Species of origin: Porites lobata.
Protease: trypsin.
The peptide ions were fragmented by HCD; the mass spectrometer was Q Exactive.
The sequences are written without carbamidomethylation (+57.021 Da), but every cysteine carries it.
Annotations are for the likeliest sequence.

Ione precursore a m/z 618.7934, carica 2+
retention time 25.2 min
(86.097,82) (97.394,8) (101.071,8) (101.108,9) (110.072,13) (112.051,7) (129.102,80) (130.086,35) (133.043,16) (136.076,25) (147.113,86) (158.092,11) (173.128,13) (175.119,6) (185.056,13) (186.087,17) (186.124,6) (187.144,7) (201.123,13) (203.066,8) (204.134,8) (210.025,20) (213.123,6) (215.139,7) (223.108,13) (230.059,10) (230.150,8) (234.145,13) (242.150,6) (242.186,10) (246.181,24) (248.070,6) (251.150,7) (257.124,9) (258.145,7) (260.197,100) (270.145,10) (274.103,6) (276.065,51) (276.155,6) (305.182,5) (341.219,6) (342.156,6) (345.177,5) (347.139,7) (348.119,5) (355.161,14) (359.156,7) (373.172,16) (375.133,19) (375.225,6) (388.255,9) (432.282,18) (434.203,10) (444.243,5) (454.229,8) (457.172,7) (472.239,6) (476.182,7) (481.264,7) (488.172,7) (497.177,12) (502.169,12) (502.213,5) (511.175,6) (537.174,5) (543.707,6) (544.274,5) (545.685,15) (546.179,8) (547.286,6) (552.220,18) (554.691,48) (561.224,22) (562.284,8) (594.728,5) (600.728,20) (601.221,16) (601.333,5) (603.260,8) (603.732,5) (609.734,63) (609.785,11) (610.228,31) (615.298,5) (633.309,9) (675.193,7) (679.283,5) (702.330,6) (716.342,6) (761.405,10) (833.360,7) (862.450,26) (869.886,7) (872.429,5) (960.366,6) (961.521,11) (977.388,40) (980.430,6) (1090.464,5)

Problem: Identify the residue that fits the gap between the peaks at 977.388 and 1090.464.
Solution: Between the peaks lies a gap of 113.076, matching leucine or isoleucine (L/I), for which the residue mass is 113.084.

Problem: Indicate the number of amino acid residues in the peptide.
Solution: 10 residues.

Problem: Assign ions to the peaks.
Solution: 147.11 [y1 +K], 260.20 [y2 +I], 375.23 [y3 +D], 633.31 [y5 +EE], 761.41 [y6 +K], 862.45 [y7 +T], 961.52 [y8 +V], 481.26 [y8²⁺], 276.07 [b2 +CD], 375.13 [b3 +V], 476.18 [b4 +T], 977.39 [b8], 1090.46 [b9 +I], 129.10 [y1-H2O], 130.09 [y1-NH3], 242.19 [y2-H2O], 615.30 [y5-H2O], 960.37 [b8-NH3], 133.04 [a1], 248.07 [a2], 347.14 [a3], 609.79 [parent-H2O²⁺], 444.24 [internal-DVTK], 502.21 [internal-KEED], 86.10 [immonium L/I], 101.11 [immonium K]

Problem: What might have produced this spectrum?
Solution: CDVTKEEDIK
Confidence: 0.99

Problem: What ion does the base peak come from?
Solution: m/z 260.197 is identified as y2, representing the last 2 residues (IK), charge 1+.

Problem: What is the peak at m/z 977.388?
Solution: m/z 977.388 is assigned as b8, that is, the first 8 residues (CDVTKEED), charge 1+.

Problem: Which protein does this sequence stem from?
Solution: 17-beta-hydroxysteroid dehydrogenase 14 (PLOB_00006510, A0ABN8N8V4), residues 67 to 76 (other genes whose proteins hold it: 2).